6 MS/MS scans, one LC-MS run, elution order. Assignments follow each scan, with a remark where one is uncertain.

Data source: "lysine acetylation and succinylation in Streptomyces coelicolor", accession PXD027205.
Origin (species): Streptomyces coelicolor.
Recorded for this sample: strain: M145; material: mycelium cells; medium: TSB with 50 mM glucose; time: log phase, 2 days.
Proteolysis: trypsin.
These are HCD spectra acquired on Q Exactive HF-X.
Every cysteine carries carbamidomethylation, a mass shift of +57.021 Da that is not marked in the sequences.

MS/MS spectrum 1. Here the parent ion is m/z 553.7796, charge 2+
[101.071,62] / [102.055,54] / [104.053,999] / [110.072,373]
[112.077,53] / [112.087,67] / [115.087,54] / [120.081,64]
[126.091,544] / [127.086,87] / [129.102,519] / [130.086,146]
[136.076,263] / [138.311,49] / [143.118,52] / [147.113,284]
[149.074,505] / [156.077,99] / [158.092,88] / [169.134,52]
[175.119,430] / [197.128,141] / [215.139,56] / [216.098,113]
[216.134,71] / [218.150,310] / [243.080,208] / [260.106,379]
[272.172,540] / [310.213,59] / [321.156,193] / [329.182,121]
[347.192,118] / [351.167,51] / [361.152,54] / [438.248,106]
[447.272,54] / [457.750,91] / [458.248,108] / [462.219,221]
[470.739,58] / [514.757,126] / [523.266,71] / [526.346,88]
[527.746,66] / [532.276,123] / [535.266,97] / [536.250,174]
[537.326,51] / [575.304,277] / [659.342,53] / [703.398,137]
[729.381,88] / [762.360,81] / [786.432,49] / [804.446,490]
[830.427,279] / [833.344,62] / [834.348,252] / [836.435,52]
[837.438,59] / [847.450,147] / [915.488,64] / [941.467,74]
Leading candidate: MQTK[Acetyl]LDEAK selected as M+1
Confidence: 0.90
Modifications: acetylation on K4; Calculated mass: 1104.5485 Da; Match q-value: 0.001; Protein's organism: Streptomyces coelicolor; Order not fixed by the main ion series: M1-Q2
Fragment assignments: immonium Q at 101.07, immonium E at 102.06, immonium M at 104.05, immonium K(ac)-NH3 at 126.09, y1-H2O at 129.10, y1-NH3 at 130.09, immonium K(ac) at 143.12, y1 at 147.11, y2 at 218.15, b2-NH3 at 243.08, b2 at 260.11, y3-H2O at 329.18, y3 at 347.19, b3 at 361.15, y4 at 462.22, y5 at 575.30

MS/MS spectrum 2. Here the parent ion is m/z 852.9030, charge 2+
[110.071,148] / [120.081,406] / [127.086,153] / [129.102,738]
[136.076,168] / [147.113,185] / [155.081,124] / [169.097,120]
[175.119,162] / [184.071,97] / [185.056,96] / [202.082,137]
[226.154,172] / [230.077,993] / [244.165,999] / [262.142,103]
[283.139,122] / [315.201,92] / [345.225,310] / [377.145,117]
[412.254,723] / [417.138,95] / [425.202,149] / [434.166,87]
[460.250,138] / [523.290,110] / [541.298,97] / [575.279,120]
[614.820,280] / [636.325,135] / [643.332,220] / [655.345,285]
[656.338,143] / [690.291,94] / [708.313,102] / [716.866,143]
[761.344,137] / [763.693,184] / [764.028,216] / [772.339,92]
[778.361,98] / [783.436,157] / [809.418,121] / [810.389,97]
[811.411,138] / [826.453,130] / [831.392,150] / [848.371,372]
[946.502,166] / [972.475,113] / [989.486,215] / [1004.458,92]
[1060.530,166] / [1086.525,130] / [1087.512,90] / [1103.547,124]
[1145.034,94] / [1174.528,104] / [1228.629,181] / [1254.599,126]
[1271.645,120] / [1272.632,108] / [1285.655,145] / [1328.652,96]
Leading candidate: no peptide assigned

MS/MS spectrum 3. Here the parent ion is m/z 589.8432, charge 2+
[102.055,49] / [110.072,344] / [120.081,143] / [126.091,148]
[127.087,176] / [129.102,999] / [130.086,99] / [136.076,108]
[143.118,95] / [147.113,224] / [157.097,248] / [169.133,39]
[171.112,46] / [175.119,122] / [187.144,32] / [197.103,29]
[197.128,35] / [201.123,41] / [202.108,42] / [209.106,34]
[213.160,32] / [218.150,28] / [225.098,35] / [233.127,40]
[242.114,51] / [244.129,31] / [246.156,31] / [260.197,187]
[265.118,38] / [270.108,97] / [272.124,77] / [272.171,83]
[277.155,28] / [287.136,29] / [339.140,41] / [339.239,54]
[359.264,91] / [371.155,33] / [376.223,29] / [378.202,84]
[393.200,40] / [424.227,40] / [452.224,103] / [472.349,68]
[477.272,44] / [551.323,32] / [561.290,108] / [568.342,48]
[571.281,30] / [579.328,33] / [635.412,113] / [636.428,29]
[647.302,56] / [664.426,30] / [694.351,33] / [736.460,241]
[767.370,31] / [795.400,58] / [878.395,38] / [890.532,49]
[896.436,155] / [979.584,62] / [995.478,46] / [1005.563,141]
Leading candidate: GVDK[Acetyl]TYLVLK selected as M+1
Confidence: 0.90
Modifications: acetylation on K4; Calculated mass: 1176.6754 Da; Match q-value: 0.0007; Protein's organism: Streptomyces coelicolor; Order not fixed by the main ion series: G1-V2
Fragment assignments: immonium K(ac)-NH3 at 126.09, a2 at 129.10, y1-NH3 at 130.09, immonium Y at 136.08, immonium K(ac) at 143.12, y1 at 147.11, b2 at 157.10, int. LV at 213.16, a3 at 244.13, y2 at 260.20, int. TY at 265.12, b3 at 272.12, int. YL at 277.16, y3 at 359.26, int. YLV at 376.22, int. TYL at 378.20, y4 at 472.35, int. TYLV at 477.27, y5 at 635.41, y6 at 736.46

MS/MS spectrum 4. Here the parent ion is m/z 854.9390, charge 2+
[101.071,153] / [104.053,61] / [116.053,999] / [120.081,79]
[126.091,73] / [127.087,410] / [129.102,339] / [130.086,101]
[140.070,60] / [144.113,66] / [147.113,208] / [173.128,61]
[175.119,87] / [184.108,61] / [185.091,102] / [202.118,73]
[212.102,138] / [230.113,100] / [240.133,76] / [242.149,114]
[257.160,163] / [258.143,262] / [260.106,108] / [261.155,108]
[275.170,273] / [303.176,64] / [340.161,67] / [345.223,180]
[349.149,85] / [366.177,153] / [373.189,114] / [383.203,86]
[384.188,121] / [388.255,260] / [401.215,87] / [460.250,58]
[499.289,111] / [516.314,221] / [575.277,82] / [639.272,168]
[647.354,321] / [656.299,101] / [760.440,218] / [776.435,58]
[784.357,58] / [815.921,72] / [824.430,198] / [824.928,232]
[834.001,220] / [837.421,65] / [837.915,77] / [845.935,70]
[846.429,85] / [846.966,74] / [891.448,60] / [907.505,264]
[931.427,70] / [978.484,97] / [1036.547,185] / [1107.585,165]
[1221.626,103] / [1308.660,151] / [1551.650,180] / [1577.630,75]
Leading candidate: QTK[Acetyl]SNAEFLMQIQK selected as M+1
Confidence: 0.99
Modifications: acetylation on K3; Calculated mass: 1706.8662 Da; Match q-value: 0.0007; Protein's organism: Streptomyces coelicolor; Order not fixed by the main ion series: Q1-T2
Fragment assignments: a1 at 101.07, immonium M at 104.05, immonium F at 120.08, immonium K(ac)-NH3 at 126.09, y1-H2O at 129.10, y1-NH3 at 130.09, y1 at 147.11, a2 at 202.12, b2-H2O at 212.10, b2 at 230.11, y2-H2O at 257.16, y2-NH3 at 258.14, y2 at 275.17, int. LMQ at 373.19, y3 at 388.26, y4-NH3 at 499.29, y4 at 516.31, y5 at 647.35, y6 at 760.44, y7 at 907.51, y8 at 1036.55, y9 at 1107.59, y10 at 1221.63, y11 at 1308.66

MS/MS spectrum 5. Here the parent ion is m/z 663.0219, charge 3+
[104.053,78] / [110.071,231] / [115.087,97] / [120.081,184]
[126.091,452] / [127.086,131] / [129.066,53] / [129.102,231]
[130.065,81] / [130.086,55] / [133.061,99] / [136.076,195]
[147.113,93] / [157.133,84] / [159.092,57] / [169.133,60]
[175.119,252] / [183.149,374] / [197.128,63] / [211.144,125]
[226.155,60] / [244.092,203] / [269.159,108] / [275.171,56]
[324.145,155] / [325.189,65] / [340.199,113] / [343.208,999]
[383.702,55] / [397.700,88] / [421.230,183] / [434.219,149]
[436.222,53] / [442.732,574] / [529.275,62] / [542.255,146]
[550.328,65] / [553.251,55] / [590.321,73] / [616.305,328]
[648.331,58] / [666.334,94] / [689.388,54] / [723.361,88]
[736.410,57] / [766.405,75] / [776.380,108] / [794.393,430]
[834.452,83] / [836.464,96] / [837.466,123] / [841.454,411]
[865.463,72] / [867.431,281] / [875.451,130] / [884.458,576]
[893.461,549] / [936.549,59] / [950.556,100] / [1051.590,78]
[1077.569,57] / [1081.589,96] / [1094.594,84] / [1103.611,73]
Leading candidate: WHTQLGAVPIPK[Carbamyl]SADPAR
Confidence: 0.90
Modifications: carbamylation on K12; Calculated mass: 1986.0435 Da; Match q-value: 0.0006; Protein's organism: Streptomyces coelicolor; Order not fixed by the main ion series: W1-H2, T3-Q4, P9-I10, P11-K12, A14-D15, P16-A17
Fragment assignments: immonium H at 110.07, int. GA at 129.07, immonium W at 159.09, int. VP-CO at 169.13, y1 at 175.12, int. PI-CO at 183.15, int. VP at 197.13, int. PI at 211.14, int. PK[Carbamyl] at 269.16, b2 at 324.15, int. GAVP at 325.19, y3 at 343.21, b7++ at 397.70, y8-NH3++ at 434.22, y8++ at 442.73, y5 at 529.28, int. PK[Carbamyl]SAD at 542.26, b4 at 553.25, y6 at 616.31, b5-H2O at 648.33, b5 at 666.33, b6 at 723.36, b7-H2O at 776.38, b7 at 794.39, a8 at 865.46, y8-NH3 at 867.43, b8-H2O at 875.45, y8 at 884.46, b8 at 893.46, y10-NH3 at 1077.57, y10 at 1094.59

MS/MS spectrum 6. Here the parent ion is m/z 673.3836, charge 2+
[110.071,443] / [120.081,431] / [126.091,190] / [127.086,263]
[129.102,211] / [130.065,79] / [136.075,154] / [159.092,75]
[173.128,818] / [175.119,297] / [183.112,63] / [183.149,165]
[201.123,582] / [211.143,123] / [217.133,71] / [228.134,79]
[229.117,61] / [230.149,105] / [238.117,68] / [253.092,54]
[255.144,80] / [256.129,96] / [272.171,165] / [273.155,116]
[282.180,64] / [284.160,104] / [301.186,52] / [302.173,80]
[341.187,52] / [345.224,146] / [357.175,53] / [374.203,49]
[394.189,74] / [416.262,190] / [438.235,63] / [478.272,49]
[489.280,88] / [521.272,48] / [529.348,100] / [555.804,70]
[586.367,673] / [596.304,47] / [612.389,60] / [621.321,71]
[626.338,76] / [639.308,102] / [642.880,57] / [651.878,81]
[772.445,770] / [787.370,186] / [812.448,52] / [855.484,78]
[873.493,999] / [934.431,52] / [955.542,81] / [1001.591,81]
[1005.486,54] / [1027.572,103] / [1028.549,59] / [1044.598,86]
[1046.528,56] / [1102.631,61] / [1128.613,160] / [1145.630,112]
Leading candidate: SLTK[Acetyl]TWGLAGLR selected as M+1
Confidence: 0.90
Modifications: acetylation on K4; Calculated mass: 1343.7561 Da; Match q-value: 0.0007; Protein's organism: Streptomyces coelicolor; Order not fixed by the main ion series: S1-L2, G10-L11
Fragment assignments: immonium K(ac)-NH3 at 126.09, immonium W at 159.09, a2 at 173.13, y1 at 175.12, b2-H2O at 183.11, b2 at 201.12, b3-H2O at 284.16, b3 at 302.17, y3 at 345.22, y4 at 416.26, y5 at 529.35, y6 at 586.37, y7 at 772.45, y8-H2O at 855.48, y8 at 873.49